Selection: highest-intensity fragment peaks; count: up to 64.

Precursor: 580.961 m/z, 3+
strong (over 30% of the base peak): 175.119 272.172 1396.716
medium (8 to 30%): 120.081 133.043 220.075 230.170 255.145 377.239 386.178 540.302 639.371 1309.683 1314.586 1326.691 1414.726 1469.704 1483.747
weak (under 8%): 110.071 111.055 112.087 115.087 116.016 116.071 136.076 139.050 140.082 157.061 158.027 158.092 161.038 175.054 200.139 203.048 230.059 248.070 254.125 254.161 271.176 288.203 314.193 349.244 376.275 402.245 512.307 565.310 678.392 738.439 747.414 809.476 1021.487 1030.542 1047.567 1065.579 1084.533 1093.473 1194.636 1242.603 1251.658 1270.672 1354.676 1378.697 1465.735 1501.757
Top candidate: [+229.1629]-FYVVAC[+57.0215]DNRDPR
Match probability: 0.99
Close rivals: none
Modifications: a TMT 6/10/11-plex tag on the N-terminus and carbamidomethylation on C6 | Molecular formula: C73[13C]4H118N21[15N]O22S | Theoretical neutral mass: 1739.8616 Da | Intensity explained: 58% | Bond coverage: 9 of 11 | From protein: Eosinophil cationic protein (RNASE3, P12724) | Protein positions: 133-144 | Taxon: Homo sapiens | Measured neutral mass: 1739.861 Da | Residues the ladder does not order: C6-D7, N8-R9
Fragment ions:
  112.087 R-NH3 immonium
  120.081 F immonium
  133.043 C(cam) immonium
  136.076 Y immonium
  158.092 y1-NH3
  175.119 y1
  230.170 tag ion
  254.161 y2-H2O
  255.145 y2-NH3
  272.172 y2
  349.244 a1
  377.239 b1
  386.178 int(DNR)
  512.307 a2
  540.302 b2
  639.371 b3
  738.439 b4
  809.476 b5
  1084.533 b7
  1326.691 a9
  1354.676 b9
  1469.704 b10

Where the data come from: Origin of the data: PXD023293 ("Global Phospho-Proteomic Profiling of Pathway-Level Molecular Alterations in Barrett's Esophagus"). The sample derives from Homo sapiens. Recorded for this sample: material: esophageal biopsy; multiplexed: Barrett's esophagus, paired adjacent normal and non-Barrett's control biopsies. Protease used: trypsin. MS used: Q Exactive HF-X. Processing: isotope clusters collapsed and converted to charge 1; other peaks left as measured.